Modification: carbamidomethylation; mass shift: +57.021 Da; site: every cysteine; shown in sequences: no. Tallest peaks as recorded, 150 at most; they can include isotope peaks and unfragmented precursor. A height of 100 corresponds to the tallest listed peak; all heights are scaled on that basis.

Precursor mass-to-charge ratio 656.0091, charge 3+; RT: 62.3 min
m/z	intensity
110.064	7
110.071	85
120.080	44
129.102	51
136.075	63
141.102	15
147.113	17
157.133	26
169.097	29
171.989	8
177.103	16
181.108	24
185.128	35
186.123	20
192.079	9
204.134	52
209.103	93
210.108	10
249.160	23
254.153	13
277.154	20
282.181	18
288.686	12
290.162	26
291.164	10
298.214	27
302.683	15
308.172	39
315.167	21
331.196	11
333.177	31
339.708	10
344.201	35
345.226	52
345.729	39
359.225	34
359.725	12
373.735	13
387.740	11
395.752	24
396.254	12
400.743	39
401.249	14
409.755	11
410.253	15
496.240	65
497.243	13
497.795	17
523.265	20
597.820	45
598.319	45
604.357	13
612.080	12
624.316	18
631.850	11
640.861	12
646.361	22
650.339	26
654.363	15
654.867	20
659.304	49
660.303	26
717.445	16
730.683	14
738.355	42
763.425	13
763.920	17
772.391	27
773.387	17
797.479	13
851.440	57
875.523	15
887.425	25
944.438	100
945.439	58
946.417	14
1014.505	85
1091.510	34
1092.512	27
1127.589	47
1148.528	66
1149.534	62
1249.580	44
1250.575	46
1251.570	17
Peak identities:
110.07 → immonium H
120.08 → immonium F
129.10 → y1-H2O
136.08 → immonium Y
141.10 → int PA-CO
147.11 → y1
157.13 → int AL-CO
169.10 → int PA
181.11 → a2
185.13 → int AL
186.12 → y2-H2O
204.13 → y2
209.10 → b2
210.11 → b2 13C
249.16 → int LY-CO
277.15 → int LY
282.18 → int PAL
290.16 → b3-H2O
291.16 → b3-H2O 13C
302.68 → b6++
308.17 → b3
315.17 → y3-H2O
333.18 → y3
359.23 → b7++
359.73 → b7++ 13C
400.74 → b8-H2O++
401.25 → b8-H2O++ 13C
409.76 → b8++
496.24 → y4
497.24 → y4 13C
597.82 → b12++
598.32 → b12++ 13C
604.36 → b6
650.34 → precursor-NH3+++
654.36 → b13++
654.87 → b13++ 13C
659.30 → y5
660.30 → y5 13C
717.45 → b7
772.39 → y6
875.52 → b9
887.43 → y7
944.44 → y8
945.44 → y8 13C
1091.51 → y9
1092.51 → y9 13C
1148.53 → y10
1149.53 → y10 13C
1249.58 → y11
1250.58 → y11 13C
1251.57 → y11 13C2
Candidate peptides:
1. HAVKPALTGFGDLYYEGK (confidence 99%)
Formula: C92H136N22O26 | Monoisotopic mass: 1964.9996 Da | Bond coverage: 14 of 17 | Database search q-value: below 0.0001 | Neutral mass: 1965.005 Da

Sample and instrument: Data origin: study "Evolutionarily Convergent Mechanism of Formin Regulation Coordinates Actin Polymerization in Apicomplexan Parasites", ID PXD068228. Material from Toxoplasma gondii ME49 was analysed. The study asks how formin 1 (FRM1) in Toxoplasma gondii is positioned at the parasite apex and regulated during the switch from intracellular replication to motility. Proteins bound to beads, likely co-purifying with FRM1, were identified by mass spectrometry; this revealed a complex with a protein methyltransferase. Experimental condition: strain: ME49; extract: in-gel tryptic digest. Enzymatic digestion was performed using trypsin. MS instrument: Orbitrap Eclipse.